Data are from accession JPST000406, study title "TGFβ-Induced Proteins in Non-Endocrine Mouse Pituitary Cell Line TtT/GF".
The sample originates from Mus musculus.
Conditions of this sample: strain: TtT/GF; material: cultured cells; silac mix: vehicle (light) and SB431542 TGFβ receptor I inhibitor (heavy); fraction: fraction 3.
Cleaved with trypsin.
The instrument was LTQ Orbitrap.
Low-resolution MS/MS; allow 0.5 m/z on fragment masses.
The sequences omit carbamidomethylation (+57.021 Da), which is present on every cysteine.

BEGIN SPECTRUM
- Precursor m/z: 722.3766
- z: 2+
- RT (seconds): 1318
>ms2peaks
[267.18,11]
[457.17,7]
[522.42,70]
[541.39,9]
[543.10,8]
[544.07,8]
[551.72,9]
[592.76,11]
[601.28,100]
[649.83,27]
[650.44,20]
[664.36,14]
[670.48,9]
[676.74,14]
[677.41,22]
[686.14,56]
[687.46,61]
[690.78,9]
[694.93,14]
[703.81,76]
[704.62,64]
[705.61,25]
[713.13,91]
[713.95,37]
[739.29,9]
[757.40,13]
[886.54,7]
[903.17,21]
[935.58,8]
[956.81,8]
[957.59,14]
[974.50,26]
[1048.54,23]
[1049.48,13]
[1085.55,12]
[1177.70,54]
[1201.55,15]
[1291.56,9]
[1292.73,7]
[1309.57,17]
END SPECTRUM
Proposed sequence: LEVQATDR(+6.02)EENK(+6.02)
Certainty: almost certain
Mods: a heavy SILAC label on R8 and a heavy SILAC label on K12
Calculated mass: 1442.7404 Da
Explained intensity: 48%
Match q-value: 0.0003
Interpreted peaks:
m/z 267.18: y2
m/z 541.39: b5
m/z 551.72: y9^2+
m/z 601.28: y10^2+
m/z 670.48: y5-NH3
m/z 687.46: y5
m/z 713.13: precursor-H2O^2+
m/z 739.29: b7-H2O
m/z 757.40: b7
m/z 886.54: y7-NH3
m/z 957.59: y8-NH3
m/z 974.50: y8
m/z 1048.54: b9
m/z 1049.48: b9 13C
m/z 1085.55: y9-NH3
m/z 1177.70: b10
m/z 1201.55: y10
m/z 1291.56: b11
m/z 1292.73: b11 13C